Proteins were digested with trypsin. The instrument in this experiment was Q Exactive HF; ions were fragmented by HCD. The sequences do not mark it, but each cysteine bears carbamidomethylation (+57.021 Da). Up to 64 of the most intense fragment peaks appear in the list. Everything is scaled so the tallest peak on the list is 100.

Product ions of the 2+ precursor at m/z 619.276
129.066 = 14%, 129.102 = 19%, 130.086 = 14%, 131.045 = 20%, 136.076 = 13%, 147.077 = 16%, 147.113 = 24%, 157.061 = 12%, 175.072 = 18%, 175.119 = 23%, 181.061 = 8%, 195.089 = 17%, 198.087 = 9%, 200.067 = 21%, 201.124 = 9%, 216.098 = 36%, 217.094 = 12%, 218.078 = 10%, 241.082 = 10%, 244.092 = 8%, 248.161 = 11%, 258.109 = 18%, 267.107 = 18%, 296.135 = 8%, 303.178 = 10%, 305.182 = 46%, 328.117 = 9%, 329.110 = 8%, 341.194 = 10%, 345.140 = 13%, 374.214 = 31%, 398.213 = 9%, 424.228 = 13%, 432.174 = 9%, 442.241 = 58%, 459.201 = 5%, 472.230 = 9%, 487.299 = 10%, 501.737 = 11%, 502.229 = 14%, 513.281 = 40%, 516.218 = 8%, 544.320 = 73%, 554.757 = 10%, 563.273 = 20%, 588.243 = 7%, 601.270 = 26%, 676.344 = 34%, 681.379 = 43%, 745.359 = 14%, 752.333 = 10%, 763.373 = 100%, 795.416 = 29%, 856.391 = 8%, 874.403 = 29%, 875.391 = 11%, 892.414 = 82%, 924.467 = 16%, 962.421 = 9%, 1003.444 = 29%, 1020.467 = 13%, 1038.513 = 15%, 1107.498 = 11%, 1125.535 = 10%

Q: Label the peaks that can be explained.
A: 147.113 -> y(1), 248.161 -> y(2), 305.182 -> y(3), 442.241 -> y(4), 513.281 -> y(5), 676.344 -> y(6), 763.373 -> y(7), 892.414 -> y(8), 1020.467 -> y(9), 1107.498 -> y(10), 131.045 -> b(1), 218.078 -> b(2), 129.102 -> y(1)-H2O, 130.086 -> y(1)-NH3, 424.228 -> y(4)-H2O, 745.359 -> y(7)-H2O, 874.403 -> y(8)-H2O, 875.391 -> y(8)-NH3, 1003.444 -> y(9)-NH3, 501.737 -> y(9)-H2O^2, 502.229 -> y(9)-NH3^2, 200.067 -> b(2)-H2O, 329.110 -> b(3)-NH3, 195.089 -> HG internal, 198.087 -> SQ-H2O internal, 216.098 -> SQ internal, 258.109 -> QE internal, 296.135 -> HGT internal, 345.140 -> SQE internal, 432.174 -> SQES internal, 459.201 -> SYAH internal, 136.076 -> immonium Y

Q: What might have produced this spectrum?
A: [Carbamyl]-SSQESYAHGTK
Confidence in the match: very likely

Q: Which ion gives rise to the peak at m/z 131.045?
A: It is b(1) at m/z 131.045: the first residue (S), charge 1+.

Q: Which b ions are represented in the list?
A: b1 and b2.